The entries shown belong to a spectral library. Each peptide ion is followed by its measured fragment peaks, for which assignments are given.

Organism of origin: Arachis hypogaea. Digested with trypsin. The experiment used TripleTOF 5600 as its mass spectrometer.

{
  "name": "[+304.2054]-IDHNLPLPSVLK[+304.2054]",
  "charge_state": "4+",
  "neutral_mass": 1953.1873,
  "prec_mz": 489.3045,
  "mz": [110.0654, 143.0968, 145.1025, 147.1047, 157.0925, 167.0752, 183.1461, 185.0868, 201.1768, 203.1829, 205.1861, 211.1409, 219.1887, 305.2003, 305.2164, 418.2824, 418.2956, 418.3096, 451.3199, 533.3256, 533.3447, 564.3992, 670.3718, 670.3765, 670.3916, 670.4128, 766.4171, 784.4233, 784.4272, 784.4697, 852.4850, 869.5156, 879.4952, 897.4999, 897.5107, 897.5229, 897.5526, 994.5612, 1107.6494, 1273.7224],
  "intensity": [32.47, 10.58, 7.01, 7.67, 14.90, 15.93, 24.22, 8.47, 33.35, 13.13, 7.86, 13.65, 23.18, 8.93, 7.07, 10.85, 15.01, 10.21, 82.47, 59.33, 16.13, 27.47, 11.35, 35.33, 12.60, 7.83, 10.53, 100.00, 29.08, 8.51, 13.21, 19.68, 11.66, 18.52, 63.82, 19.43, 9.17, 19.45, 16.97, 8.41],
  "ion": ["", "", "", "", "", "", "", "", "", "", "", "", "", "", "", "", "b(1)", "", "y(1)", "b(2)", "", "y(2)", "", "b(3)", "", "", "b(4)-18", "", "b(4)", "", "", "a(5)", "b(5)-18", "", "b(5)", "", "", "b(6)", "b(7)", "b(9)-18"]
}
Conf.: 99%

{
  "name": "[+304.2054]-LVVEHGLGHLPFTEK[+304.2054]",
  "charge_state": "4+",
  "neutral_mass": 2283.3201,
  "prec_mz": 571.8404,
  "mz": [110.0659, 136.0700, 141.0897, 143.0955, 145.0976, 147.1039, 153.1033, 167.0878, 201.1775, 203.1797, 217.1281, 219.1891, 221.1924, 245.1275, 305.2102, 308.1703, 337.1975, 418.2844, 418.2985, 451.2943, 451.3135, 451.3313, 463.2721, 474.2590, 489.3735, 517.3509, 517.3757, 580.3607, 609.8713, 616.4318, 623.8798, 681.4136, 745.4753, 828.4697, 828.4935, 882.5221, 907.5351, 939.5485, 1109.6727, 1109.6802],
  "intensity": [100.00, 21.19, 11.74, 19.56, 20.89, 13.06, 10.47, 22.18, 49.02, 18.57, 40.82, 30.20, 11.41, 18.59, 22.58, 10.87, 9.27, 49.41, 57.86, 9.81, 46.75, 14.11, 9.43, 9.11, 10.03, 15.23, 32.08, 18.57, 23.19, 23.65, 10.40, 27.88, 33.40, 13.33, 12.36, 17.65, 11.33, 32.80, 26.07, 14.65],
  "ion": ["", "", "", "", "", "", "", "", "", "", "", "", "", "", "tag ion", "int(HGL)", "", "", "b(1)", "", "y(1)", "", "y(5)^2", "", "a(2)", "", "", "y(2)", "", "b(3)", "", "y(3)", "b(4)", "y(4)", "", "b(5)", "y(5)-18", "b(6)", "b(8)", ""]
}
Conf.: 99%